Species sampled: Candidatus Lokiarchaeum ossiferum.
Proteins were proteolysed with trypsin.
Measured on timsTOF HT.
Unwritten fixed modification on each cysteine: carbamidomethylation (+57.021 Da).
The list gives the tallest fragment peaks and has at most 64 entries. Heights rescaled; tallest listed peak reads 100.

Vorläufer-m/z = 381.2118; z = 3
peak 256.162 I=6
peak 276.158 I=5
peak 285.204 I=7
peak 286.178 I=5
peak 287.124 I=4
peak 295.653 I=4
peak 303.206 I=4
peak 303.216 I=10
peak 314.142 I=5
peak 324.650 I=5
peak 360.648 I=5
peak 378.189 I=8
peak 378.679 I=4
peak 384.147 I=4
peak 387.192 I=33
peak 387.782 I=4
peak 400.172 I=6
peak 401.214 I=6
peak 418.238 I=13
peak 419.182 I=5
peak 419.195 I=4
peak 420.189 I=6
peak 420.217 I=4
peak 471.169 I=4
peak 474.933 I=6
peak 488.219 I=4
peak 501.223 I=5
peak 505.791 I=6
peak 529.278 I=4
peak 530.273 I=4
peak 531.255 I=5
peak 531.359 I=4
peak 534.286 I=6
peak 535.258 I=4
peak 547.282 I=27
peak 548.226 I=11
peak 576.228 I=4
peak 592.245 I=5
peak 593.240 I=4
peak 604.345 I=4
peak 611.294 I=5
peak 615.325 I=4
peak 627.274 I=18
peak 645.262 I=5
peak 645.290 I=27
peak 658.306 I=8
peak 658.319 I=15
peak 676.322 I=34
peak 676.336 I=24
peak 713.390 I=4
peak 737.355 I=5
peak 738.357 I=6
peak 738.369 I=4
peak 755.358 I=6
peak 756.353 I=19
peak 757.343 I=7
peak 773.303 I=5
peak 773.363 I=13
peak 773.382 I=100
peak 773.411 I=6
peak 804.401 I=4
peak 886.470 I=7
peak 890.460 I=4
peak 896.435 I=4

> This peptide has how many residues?
10 residues long.

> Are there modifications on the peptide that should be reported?
Negative.

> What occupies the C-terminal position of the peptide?
It is lysine (K).

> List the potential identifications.
LAAIPEEDRK (99%)

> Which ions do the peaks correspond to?
y(2) at 303.216, y(3) at 418.238, y(4) at 547.282, y(5) at 676.322, y(6) at 773.382, y(6)++ at 387.192, y(7) at 886.470, b(3) at 256.162, y(2)-H2O at 285.204, y(3)-NH3 at 401.214, y(4)-H2O at 529.278, y(5)-H2O at 658.319, y(6)-H2O at 755.358, y(6)-NH3 at 756.353, y(6)-H2O++ at 378.189, y(6)-NH3++ at 378.679, int PEED at 471.169, int PEEDR at 627.274

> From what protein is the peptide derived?
Uncharacterized protein (NEF87_004051, A0ABY6HWK5), residues 69 to 78.

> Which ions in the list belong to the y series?
y2, y3, y4, y5, y6 and y7.

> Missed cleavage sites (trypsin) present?
Missed after R9; count 1.